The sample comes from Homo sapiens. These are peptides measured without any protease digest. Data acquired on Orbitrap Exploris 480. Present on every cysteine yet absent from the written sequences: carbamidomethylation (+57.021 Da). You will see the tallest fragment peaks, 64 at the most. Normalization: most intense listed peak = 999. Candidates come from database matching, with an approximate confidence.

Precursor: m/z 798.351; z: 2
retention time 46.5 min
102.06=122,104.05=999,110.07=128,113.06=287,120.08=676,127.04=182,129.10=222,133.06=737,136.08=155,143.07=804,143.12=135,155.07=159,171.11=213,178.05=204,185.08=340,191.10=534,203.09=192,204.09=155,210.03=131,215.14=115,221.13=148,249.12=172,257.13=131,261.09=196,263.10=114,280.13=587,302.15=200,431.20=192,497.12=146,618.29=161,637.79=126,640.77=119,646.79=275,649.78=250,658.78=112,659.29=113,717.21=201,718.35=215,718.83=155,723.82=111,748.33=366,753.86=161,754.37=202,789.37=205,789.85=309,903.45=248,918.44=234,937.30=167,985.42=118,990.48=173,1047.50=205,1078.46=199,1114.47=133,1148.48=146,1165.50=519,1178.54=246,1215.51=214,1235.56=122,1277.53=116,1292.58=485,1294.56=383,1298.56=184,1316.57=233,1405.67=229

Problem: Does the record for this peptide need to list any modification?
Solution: No modifications to list.

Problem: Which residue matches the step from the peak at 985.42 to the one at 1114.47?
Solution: Gap: 129.05 | Match: glutamate (E) | Residue mass: 129.04

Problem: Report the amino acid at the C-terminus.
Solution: Asparagine [N].

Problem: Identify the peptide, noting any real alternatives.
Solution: LGMESCGIHETTFN, 99%

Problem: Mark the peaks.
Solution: {"immonium E": 102.06, "immonium M": 104.05, "immonium H": 110.07, "immonium F": 120.08, "y1": 133.06, "a2": 143.12, "b2": 171.11, "int(TF-28)": 221.13, "int(TF)": 249.12, "int(ME)": 261.09, "y2-17": 263.10, "y2": 280.13, "b3": 302.15, "b4": 431.20, "b12-18^2+": 649.78, "b12^2+": 658.78, "b12^2+ isotope": 659.29, "y6": 748.33, "y8": 918.44, "b9": 985.42, "y9": 1078.46, "b10": 1114.47, "y10-17": 1148.48, "y10": 1165.50, "b11": 1215.51, "b12-18": 1298.56, "b12": 1316.57}

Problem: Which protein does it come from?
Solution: Actin, cytoplasmic 2 (ACTG1, P63261), residues 267 to 280; the same sequence is also encoded elsewhere (other genes: 5).